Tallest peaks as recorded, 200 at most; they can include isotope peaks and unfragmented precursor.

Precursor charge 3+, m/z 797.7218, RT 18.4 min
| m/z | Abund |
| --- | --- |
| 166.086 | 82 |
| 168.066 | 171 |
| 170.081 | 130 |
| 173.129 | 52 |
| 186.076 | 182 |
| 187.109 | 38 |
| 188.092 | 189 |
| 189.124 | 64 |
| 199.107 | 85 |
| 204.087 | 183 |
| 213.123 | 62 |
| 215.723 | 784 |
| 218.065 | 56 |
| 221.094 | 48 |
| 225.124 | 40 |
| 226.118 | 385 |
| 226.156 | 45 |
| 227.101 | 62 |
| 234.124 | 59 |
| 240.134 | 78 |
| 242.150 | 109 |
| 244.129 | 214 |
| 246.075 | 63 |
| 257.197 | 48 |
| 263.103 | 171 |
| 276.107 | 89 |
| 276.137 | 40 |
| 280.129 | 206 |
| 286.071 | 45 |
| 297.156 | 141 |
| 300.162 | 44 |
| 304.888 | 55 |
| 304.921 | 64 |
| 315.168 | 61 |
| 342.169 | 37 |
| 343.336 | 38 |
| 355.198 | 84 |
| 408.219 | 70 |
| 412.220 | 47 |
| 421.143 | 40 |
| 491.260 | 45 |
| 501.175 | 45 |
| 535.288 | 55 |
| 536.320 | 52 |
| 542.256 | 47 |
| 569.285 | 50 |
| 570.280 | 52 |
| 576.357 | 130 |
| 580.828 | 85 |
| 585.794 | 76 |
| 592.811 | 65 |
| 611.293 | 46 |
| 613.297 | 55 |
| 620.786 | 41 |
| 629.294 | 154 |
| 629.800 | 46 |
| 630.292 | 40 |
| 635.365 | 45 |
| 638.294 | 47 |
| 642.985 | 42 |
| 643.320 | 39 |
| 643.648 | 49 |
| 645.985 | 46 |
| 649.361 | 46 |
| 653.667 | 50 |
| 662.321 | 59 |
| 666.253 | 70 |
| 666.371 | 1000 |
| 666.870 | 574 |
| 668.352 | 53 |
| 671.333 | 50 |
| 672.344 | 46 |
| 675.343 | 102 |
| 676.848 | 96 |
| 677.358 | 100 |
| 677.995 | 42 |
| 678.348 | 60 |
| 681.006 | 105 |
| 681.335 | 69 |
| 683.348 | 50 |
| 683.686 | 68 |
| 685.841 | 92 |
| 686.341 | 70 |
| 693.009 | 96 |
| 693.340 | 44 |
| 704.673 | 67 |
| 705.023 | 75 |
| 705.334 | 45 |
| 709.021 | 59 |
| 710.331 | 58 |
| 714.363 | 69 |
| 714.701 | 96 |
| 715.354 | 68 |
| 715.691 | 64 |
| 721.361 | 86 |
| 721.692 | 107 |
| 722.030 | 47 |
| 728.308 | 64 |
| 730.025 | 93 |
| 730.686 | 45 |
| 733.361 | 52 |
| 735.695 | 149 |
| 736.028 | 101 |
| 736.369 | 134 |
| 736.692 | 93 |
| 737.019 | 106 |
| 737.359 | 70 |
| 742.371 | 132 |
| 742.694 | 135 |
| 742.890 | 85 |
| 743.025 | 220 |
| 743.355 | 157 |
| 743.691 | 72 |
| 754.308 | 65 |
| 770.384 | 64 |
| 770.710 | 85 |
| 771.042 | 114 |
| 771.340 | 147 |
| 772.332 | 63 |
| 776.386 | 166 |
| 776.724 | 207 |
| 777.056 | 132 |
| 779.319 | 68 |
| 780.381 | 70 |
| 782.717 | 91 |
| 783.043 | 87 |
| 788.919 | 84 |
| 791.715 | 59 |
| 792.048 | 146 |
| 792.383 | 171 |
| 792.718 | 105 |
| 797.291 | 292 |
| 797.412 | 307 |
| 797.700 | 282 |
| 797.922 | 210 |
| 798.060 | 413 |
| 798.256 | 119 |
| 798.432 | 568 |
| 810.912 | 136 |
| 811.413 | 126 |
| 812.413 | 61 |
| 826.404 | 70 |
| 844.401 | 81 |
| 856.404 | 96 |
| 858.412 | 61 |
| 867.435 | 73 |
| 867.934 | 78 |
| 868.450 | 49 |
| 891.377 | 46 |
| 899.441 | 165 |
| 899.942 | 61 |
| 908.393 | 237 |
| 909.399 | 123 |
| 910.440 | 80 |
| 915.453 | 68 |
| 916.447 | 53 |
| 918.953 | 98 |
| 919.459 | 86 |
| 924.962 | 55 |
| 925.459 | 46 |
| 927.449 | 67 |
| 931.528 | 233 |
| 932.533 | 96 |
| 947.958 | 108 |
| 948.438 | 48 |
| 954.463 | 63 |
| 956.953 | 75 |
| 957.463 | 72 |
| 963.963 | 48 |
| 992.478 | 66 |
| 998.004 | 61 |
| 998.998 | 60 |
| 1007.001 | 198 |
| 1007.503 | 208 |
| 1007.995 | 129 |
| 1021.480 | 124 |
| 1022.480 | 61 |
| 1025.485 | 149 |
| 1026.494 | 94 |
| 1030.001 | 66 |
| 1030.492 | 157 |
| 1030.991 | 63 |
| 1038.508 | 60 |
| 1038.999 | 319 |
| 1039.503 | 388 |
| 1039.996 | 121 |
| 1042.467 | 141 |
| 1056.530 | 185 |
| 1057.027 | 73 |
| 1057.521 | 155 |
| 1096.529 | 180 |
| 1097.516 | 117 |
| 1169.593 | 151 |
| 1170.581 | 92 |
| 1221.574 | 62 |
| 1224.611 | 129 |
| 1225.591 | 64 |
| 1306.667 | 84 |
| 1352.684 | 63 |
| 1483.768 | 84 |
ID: ADKPEKEEDKSILHSEM(ox)KNF
Est. probability: 0.99
Elemental formula: C102H163N27O37S
Theoretical neutral mass: 2390.1424 Da
Precursor error: +0.5 ppm
Share of listed intensity explained: 32%
Bond coverage: 14 of 19
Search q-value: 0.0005
Protein's organism: Hermetia illucens
Observed mass: 2390.144 Da
Fragment ions: 166.086 [y1], 263.103 [y2-NH3], 280.129 [y2], 297.156 [b3-H2O], 315.168 [b3], 355.198 [internal KPE], 408.219 [y3], 412.220 [b4], 491.260 [y4-CH4SO], 501.175 [internal HSEM(ox)], 585.794 [b10^2], 611.293 [y10^2], 620.786 [b11-NH3^2], 629.294 [b11^2], 629.800 [b11^2 13C], 675.343 [y11^2], 676.848 [b12-H2O^2], 685.841 [b12^2], 686.341 [b12^2 13C], 728.308 [internal PEKEED], 735.695 [y18^3], 736.028 [y18^3 13C], 742.371 [b13^2], 754.308 [y6-NH3], 771.340 [y6], 776.386 [p-CH4SO^3], 776.724 [p-CH4SO^3 13C], 777.056 [p-CH4SO^3 13C2], 780.381 [b7-H2O], 791.715 [p-H2O^3], 792.048 [p-NH3^3], 792.383 [p-NH3^3 13C], 792.718 [p-NH3^3 13C2], 810.912 [b14^2], 811.413 [b14^2 13C], 844.401 [y7-CH4SO], 891.377 [y7-NH3], 908.393 [y7], 909.399 [y7 13C], 910.440 [b16-NH3^2], 918.953 [b16^2], 919.459 [b16^2 13C], 927.449 [b8], 992.478 [b17^2], 1007.001 [y17-CH4SO^2], 1007.503 [y17-CH4SO^2 13C], 1021.480 [y8], 1022.480 [y8 13C], 1030.001 [y17-H2O^2], 1030.492 [y17-NH3^2], 1030.991 [y17-NH3^2 13C], 1038.999 [y17^2], 1039.503 [y17^2 13C], 1039.996 [y17^2 13C2], 1042.467 [b9], 1056.530 [b18^2], 1057.027 [b18^2 13C], 1057.521 [b18^2 13C2], 1170.581 [b10], 1221.574 [y10], 1352.684 [b12-H2O], 1483.768 [b13]

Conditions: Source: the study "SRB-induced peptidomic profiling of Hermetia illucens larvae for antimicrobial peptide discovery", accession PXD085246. Organism(s): Hermetia illucens. Sample conditions: material: whole larvae; time: fifth-instar larvae, 24 h after challenge; treatment: untreated control; extract: 8 M urea lysate, ultrafiltration filtrate (peptides). Which protease was used? None; the peptides were measured undigested. MS2 spectra: HCD, acquired on Q Exactive HF-X.